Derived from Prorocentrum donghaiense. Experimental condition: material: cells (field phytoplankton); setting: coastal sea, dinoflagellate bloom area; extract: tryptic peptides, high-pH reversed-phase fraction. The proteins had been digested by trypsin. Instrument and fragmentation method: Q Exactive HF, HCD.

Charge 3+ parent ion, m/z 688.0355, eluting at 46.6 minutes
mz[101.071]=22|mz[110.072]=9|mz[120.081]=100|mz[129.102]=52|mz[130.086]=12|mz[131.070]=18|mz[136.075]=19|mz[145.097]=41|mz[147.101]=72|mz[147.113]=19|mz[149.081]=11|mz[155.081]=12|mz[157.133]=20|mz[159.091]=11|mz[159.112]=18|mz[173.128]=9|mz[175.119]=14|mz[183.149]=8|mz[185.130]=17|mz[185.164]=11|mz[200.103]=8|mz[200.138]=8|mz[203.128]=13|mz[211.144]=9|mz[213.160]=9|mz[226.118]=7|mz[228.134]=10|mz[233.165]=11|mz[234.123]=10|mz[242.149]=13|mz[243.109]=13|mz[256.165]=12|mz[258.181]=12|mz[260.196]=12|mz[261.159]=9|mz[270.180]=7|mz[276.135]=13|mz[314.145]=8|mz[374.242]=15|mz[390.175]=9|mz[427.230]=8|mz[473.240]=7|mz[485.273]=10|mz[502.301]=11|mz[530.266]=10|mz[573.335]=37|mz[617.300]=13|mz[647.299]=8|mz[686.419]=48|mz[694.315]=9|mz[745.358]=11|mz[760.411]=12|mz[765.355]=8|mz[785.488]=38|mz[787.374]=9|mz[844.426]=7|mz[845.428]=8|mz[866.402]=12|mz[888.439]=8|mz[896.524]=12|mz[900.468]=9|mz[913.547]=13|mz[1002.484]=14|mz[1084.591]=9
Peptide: K[Carbamyl]AETSSLQNFQVLAQNLK
Conf.: 40%
Next best: [Carbamyl]-KAETSSLQNFQVLAQNLK (confidence 40%); another sequence or form (confidence 20%)
Measured neutral mass: 2061.085 Da
Ion assignments, assuming the first: 120.081 imm F, 129.102 y1-H2O, 686.419 y6, 785.488 y7, 573.335 y5, 101.071 imm Q, 147.113 y1, 374.242 y3, 1002.484 b9, 913.547 y8, 130.086 y1-NH3, 260.196 y2, 896.524 y8-NH3, 502.301 y4, 485.273 y4-NH3, 390.175 int. QNF, 314.145 int. AQN, 888.439 b8, 427.230 int. LAQN, 647.299 b6, 226.118 b2-NH3, 473.240 b4